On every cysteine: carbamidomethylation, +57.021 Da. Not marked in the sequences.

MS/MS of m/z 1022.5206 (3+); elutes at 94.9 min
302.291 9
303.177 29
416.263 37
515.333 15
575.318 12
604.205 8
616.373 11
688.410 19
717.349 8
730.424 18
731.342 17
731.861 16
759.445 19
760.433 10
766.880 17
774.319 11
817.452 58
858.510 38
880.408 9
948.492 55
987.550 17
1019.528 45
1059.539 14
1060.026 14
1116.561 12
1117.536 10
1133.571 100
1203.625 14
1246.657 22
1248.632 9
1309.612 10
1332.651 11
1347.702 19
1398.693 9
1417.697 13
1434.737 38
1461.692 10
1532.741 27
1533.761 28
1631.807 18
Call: KLDAFLAVETDEEAVSTLNAMSNTVIQR
Match confidence: secure, 99%
Mods: none
Elemental formula: C131H217N35O47S
Monoisotopic mass: 3064.5387 Da
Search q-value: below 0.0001
Precursor neutral mass: 3064.540 Da
Order taken from the database: K1-F5, T10-D11, Q27-R28
Peak assignments: 303.177: y2; 416.263: y3; 515.333: y4; 616.373: y5; 730.424: y6; 817.452: y7; 948.492: y8; 1019.528: y9; 1133.571: y10; 1246.657: y11; 1347.702: y12; 1434.737: y13; 575.318: b5; 688.410: b6; 759.445: b7; 858.510: b8; 987.550: b9; 1203.625: b11; 1332.651: b12; 1461.692: b13; 1532.741: b14; 766.880: b14++; 1631.807: b15; 1059.539: b20++; 1116.561: y10-NH3; 1417.697: y13-NH3

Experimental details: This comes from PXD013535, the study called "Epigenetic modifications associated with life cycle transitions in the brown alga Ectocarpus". The analysed material came from Ectocarpus siliculosus. Conditions of this sample: strain: Ec32; material: histones from isolated nuclei; extract: acid-extracted histones, SDS-PAGE gel band, protease digest. Protein digestion was performed with trypsin. Mass spectrometer: Q Exactive HF-X. Fragmentation method: HCD.